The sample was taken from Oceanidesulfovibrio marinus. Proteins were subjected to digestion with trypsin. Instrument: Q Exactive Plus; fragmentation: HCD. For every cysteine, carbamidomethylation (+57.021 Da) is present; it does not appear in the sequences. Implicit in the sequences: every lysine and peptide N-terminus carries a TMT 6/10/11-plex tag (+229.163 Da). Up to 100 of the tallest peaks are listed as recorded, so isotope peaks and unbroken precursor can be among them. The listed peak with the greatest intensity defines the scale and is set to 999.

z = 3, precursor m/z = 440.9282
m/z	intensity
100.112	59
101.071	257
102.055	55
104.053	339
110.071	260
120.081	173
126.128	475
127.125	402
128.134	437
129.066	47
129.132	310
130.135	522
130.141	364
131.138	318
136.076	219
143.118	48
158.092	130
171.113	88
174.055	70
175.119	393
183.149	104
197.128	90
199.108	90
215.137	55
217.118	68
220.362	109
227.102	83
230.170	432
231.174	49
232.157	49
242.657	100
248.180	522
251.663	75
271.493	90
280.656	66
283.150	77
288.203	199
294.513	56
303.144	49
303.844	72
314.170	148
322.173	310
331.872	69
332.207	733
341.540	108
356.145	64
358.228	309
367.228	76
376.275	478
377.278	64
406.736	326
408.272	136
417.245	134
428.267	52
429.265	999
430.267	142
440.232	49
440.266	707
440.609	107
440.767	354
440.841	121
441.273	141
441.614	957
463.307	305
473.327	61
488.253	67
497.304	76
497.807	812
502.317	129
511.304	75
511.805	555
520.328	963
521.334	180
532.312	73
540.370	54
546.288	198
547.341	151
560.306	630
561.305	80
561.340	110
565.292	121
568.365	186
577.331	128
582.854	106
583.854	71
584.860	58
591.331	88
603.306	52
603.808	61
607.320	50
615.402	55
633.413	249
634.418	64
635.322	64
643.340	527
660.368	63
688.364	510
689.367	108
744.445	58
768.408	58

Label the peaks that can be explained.
101.071	Imm-Q
104.053	Imm-M
126.128	reporter ion
127.125	reporter ion
128.134	reporter ion
129.132	reporter ion
130.135	reporter ion
130.141	reporter ion
131.138	reporter ion
230.170	intact tag
231.174	intact tag 13C
232.157	y2^2
251.663	y3-H2O^2
358.228	b1
376.275	y1
377.278	y1 13C
429.265	b2
430.267	b2 13C
463.307	y2
502.317	y3-H2O
520.328	y3
521.334	y3 13C
532.312	a3
560.306	b3
561.305	b3 13C
615.402	y4-H2O
633.413	y4
634.418	y4 13C
660.368	a4
688.364	b4
689.367	b4 13C
744.445	y5-NH3

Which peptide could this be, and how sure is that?
QAMQLGSK [very strong, 99%]

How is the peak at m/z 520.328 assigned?
m/z: 520.328 | Ion: y3 | Description: the last 3 residues (GSK), charge 1+